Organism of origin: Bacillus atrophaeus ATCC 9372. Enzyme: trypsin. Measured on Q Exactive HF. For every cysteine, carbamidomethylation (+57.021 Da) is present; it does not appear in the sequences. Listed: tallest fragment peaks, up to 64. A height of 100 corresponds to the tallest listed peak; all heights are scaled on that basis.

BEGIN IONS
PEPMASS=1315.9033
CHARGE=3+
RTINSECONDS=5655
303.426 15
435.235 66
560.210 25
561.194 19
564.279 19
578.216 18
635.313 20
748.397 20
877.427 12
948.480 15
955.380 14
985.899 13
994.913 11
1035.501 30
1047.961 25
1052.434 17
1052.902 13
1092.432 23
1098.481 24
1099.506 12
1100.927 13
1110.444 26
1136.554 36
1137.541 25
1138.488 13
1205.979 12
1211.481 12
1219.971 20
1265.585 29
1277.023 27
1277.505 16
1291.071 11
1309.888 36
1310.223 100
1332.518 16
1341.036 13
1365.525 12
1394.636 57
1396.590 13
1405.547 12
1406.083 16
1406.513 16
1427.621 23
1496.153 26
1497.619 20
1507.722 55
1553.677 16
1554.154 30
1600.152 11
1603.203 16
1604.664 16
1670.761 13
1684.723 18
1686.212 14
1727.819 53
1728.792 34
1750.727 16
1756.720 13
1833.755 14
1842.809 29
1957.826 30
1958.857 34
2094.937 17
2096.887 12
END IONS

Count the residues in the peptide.
Length: 35 residues.

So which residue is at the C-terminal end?
Arginine, symbol R.

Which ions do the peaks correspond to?
m/z 435.235: y3
m/z 560.210: b5-H2O
m/z 561.194: b5-NH3
m/z 564.279: y4
m/z 578.216: b5
m/z 635.313: y5
m/z 748.397: y6
m/z 877.427: y7
m/z 948.480: y8
m/z 955.380: b8
m/z 985.899: b18-H2O++
m/z 994.913: b18++
m/z 1035.501: y9
m/z 1047.961: y18++
m/z 1052.434: b19++
m/z 1092.432: b9
m/z 1098.481: y19++
m/z 1100.927: b20-H2O++
m/z 1136.554: y10
m/z 1211.481: b22-NH3++
m/z 1219.971: b22++
m/z 1265.585: y11
m/z 1291.071: y23++
m/z 1309.888: precursor-H2O+++
m/z 1310.223: precursor-NH3+++
m/z 1332.518: b24-NH3++
m/z 1341.036: b24++
m/z 1365.525: b12
m/z 1394.636: y12
m/z 1396.590: b25-H2O++
m/z 1405.547: b13-NH3
m/z 1427.621: y26++
m/z 1496.153: y27++
m/z 1507.722: y13
m/z 1553.677: y28++
m/z 1603.203: y29++
m/z 1670.761: y14
m/z 1684.723: y30++
m/z 1727.819: y15
m/z 1750.727: b16
m/z 1833.755: b17-H2O
m/z 1842.809: y16
m/z 1957.826: y17
m/z 2094.937: y18

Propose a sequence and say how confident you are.
  EGNNYYVDHGSEGTNITHDDGYLEETSAEIAEPYR | 99%

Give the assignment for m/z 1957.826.
The signal at m/z 1957.826 corresponds to y17, namely the last 17 residues (DDGYLEETSAEIAEPYR), charge 1+.

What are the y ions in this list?
y3, y4, y5, y6, y7, y8, y9, y10, y11, y12, y13, y14, y15, y16, y17, y18, y19, y23, y26, y27, y28, y29 and y30.

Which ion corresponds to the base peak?
The m/z 1310.223 peak is precursor-NH3+++, meaning the whole peptide after loss of ammonia.

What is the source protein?
DUF308 domain-containing protein (BATR1942_10850, A0ABM5LYY5), residues 9 to 43.